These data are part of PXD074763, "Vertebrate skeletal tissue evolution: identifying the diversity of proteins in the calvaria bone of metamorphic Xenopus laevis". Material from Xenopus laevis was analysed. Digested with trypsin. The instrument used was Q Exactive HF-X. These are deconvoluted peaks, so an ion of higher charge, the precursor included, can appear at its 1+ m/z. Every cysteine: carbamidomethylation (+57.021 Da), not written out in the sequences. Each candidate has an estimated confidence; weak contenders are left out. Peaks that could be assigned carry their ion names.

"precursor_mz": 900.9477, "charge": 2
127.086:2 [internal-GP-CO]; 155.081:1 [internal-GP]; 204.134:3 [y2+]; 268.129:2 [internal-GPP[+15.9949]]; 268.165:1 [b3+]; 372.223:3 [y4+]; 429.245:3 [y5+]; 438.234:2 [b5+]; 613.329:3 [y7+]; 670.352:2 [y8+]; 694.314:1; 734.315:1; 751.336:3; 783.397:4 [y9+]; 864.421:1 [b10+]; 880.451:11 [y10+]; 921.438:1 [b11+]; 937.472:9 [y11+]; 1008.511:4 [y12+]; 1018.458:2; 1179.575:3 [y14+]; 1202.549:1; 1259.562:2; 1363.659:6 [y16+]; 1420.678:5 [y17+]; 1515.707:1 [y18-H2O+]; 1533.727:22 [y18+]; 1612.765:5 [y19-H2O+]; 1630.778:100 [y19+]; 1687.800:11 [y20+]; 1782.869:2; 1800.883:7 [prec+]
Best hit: LGPP[+15.9949]GPSGNAGPP[+15.9949]GPSGPAGK
Reliability: 0.90
Molecular formula: C77H121N23O27
Calculated monoisotopic mass: 1799.8802 Da
Share of listed intensity explained: 95%
Bond coverage: 15 of 20
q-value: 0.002
Precursor neutral mass: 1799.881 Da
Stretches of unproven order: P6-S7, G8-N9, P15-S16, P18-A19, G20-K21